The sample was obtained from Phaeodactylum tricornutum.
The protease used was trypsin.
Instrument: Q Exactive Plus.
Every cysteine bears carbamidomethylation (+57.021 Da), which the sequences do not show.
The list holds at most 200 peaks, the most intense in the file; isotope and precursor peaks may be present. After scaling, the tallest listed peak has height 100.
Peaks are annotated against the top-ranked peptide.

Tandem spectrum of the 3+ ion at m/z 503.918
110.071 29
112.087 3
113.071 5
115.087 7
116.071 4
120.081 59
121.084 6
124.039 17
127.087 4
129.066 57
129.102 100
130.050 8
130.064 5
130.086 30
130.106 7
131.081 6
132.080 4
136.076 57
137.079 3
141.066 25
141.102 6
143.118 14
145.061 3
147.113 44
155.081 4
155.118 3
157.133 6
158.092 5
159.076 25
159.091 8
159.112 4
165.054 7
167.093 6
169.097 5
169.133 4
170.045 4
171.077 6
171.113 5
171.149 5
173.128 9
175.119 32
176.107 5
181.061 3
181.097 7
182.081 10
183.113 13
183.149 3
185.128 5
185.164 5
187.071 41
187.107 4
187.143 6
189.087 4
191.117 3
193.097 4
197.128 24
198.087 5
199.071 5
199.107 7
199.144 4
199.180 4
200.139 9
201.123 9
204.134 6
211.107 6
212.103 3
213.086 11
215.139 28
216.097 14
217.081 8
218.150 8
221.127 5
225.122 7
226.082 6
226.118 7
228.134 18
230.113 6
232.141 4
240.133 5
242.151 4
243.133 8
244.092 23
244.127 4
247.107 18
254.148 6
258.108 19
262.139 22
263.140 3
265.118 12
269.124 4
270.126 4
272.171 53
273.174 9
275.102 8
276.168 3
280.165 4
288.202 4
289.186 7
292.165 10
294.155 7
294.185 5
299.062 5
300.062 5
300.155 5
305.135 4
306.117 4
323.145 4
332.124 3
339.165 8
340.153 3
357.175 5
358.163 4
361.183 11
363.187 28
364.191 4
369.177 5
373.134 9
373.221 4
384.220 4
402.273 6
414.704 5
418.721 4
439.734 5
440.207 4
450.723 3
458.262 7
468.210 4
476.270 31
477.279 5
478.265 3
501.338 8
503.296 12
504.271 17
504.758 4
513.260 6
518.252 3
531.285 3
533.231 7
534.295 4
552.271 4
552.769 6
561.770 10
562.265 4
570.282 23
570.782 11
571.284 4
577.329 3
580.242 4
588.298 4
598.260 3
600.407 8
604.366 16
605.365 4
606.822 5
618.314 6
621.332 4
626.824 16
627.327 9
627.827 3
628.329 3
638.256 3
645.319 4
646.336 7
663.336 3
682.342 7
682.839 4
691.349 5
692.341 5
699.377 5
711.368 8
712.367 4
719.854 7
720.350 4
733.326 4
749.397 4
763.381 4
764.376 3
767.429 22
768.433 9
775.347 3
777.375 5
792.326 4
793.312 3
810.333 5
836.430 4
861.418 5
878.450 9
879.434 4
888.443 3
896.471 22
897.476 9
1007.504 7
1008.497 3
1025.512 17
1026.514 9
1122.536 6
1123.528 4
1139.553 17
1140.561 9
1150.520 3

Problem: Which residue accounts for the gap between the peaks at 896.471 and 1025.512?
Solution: The residue mass of glutamate (E) is 129.043, which matches the gap of 129.041.

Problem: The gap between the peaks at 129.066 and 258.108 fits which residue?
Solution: The step is 129.042; glutamate (E) has residue mass 129.043 and matches it.

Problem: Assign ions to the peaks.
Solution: y1 = 147.113, y2 = 262.139, y3 = 363.187, y4 = 476.270, y5 = 604.366, y6 = 767.429, y6²⁺ = 384.220, y7 = 896.471, y8 = 1025.512, y8²⁺ = 513.260, y9 = 1139.553, y9²⁺ = 570.282, y10²⁺ = 626.824, y11²⁺ = 691.349, y12²⁺ = 719.854, b2 = 129.066, b3 = 258.108, y1-H2O = 129.102, y1-NH3 = 130.086, y2-H2O = 244.127, y4-H2O = 458.262, y7-H2O²⁺ = 439.734, y8-H2O = 1007.504, y9-NH3 = 1122.536, y9-NH3²⁺ = 561.770, y10-NH3²⁺ = 618.314, y11-H2O²⁺ = 682.342, b5-NH3 = 468.210, a3 = 230.113, internal GEL = 300.155, internal ELN-H2O = 339.165, internal ELN = 357.175, internal NEE = 373.134, internal EYKL = 534.295, Y immonium = 136.076, Y immonium+i = 137.079, y2+i = 263.140, y3+i = 364.191, y9²⁺+i = 570.782, y9²⁺+2i = 571.284, y5+i = 605.365, y10²⁺+i = 627.327, y10²⁺+2i = 627.827, y10²⁺+3i = 628.329, y11-H2O²⁺+i = 682.839, y12²⁺+i = 720.350, y6+i = 768.433, y7+i = 897.476, y8+i = 1026.514, y9+i = 1140.561

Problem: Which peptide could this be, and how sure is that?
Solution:
- AGELNEEYKLTDK, 99%

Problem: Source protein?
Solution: Uncharacterized protein (PTTT1_LOCUS1265, A0A8J9X013), residues 210 to 222.

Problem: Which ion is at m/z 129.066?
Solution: Assignment for m/z 129.066: b2, i.e. the first 2 residues (AG), charge 1+.

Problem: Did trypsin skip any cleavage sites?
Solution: Uncut after K9; total 1.

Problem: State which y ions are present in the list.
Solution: y1, y2, y3, y4, y5, y6, y7, y8, y9, y10, y11 and y12.